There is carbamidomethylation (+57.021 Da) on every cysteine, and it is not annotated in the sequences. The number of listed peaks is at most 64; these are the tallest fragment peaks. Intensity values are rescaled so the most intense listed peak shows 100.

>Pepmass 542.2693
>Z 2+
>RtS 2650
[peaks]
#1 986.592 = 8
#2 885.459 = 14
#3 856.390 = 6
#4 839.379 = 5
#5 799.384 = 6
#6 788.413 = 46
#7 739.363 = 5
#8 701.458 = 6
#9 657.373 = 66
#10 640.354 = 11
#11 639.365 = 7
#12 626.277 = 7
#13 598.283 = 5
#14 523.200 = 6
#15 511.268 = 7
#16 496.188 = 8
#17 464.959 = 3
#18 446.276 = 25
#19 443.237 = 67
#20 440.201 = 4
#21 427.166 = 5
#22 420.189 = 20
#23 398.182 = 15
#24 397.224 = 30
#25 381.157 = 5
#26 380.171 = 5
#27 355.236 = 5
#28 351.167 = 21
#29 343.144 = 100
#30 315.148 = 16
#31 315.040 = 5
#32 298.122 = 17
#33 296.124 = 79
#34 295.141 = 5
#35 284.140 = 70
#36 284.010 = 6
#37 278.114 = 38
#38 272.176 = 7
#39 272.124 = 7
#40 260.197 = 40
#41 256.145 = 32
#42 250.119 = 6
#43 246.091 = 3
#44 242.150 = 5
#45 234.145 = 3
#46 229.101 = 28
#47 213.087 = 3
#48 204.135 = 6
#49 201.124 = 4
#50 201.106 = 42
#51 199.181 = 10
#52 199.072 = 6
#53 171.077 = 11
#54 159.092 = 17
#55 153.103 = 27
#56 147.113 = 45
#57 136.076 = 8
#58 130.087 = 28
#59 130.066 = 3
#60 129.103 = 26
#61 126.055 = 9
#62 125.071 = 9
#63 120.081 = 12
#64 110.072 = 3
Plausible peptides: {"[Gln->pyro-Glu]-QSPMNPWLK": 0.99}
Mods: cyclisation to pyroglutamate on the N-terminus
Calculated monoisotopic mass: 1082.5219 Da
Explained intensity: 74%
Cleavages seen: 6 of 8
Protein match: Zinc finger protein 785 (ZNF785, A8K8V0)
Protein positions: 155-163
Species: Homo sapiens
Measured neutral mass: 1082.524 Da
Stretches of unproven order: Q1-S2, N5-P6
Fragment ions: 129.103 y1-H2O, 130.087 y1-NH3, 147.113 y1, 159.092 imm. W, 171.077 a2, 199.072 b2, 201.106 internal PM-CO, 229.101 internal PM, 246.091 internal MN, 256.145 internal PW-CO, 260.197 y2, 278.114 b3-H2O, 284.140 internal PW, 296.124 b3, 343.144 internal PMN, 397.224 internal PWL, 398.182 internal NPW, 427.166 b4, 443.237 y7++, 446.276 y3, 511.268 internal NPWL, 523.200 b5-H2O, 626.277 internal PMNPW, 657.373 y5, 739.363 internal PMNPWL, 788.413 y6, 885.459 y7

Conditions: Taxon: Homo sapiens. Protease used: trypsin. Peptide fragmentation: HCD.